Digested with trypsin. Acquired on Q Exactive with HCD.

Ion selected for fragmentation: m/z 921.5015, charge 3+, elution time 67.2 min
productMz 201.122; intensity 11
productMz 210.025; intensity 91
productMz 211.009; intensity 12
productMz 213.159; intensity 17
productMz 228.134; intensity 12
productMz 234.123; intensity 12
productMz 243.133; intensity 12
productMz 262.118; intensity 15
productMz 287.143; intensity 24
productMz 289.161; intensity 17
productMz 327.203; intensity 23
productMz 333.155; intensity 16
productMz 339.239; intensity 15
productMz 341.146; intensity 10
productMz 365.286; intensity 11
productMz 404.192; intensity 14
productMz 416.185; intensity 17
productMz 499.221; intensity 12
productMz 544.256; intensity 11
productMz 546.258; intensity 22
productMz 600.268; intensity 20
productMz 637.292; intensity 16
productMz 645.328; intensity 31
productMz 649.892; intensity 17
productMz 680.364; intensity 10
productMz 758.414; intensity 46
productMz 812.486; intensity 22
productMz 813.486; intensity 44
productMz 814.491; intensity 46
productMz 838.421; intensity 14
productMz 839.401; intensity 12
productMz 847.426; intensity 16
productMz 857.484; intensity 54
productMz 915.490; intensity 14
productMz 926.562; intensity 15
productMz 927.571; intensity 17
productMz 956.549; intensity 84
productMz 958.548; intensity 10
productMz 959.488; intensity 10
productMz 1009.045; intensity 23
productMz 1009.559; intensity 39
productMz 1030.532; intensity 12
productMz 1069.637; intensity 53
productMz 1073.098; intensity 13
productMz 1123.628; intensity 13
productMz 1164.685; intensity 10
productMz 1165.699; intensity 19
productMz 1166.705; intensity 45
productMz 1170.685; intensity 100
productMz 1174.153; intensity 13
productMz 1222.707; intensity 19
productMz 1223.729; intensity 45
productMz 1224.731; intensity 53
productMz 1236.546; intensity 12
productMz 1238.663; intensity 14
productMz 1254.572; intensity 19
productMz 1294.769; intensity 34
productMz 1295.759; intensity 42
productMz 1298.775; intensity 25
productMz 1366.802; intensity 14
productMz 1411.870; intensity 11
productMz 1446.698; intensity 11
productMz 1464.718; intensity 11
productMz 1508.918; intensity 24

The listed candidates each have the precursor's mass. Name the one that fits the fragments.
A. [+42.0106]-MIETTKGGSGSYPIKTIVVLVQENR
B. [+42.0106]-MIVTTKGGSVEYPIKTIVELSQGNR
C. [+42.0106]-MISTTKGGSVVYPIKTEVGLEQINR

Answer: A
Matched b and y fragment ions: 22 for A, 3 for B and 3 for C.

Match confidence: 99%
Peak labels:
* 213.159 = internal-IV
* 228.134 = internal-VQ
* 243.133 = internal-IE
* 287.143 = b2
* 289.161 = y2
* 339.239 = internal-PIK
* 416.185 = b3
* 499.221 = b4-H2O
* 546.258 = y4
* 600.268 = b5-H2O
* 645.328 = y5
* 649.892 = y11++
* 758.414 = y6
* 838.421 = b16-H2O++
* 847.426 = b16++
* 857.484 = y7
* 915.490 = precursor-H2O+++
* 956.549 = y8
* 1009.045 = y19++
* 1069.637 = y9
* 1073.098 = y20++
* 1123.628 = y21++
* 1170.685 = y10
* 1174.153 = y22++
* 1236.546 = b12-H2O
* 1238.663 = y23++
* 1254.572 = b12
* 1298.775 = y11
* 1411.870 = y12
* 1446.698 = b14-H2O
* 1464.718 = b14
* 1508.918 = y13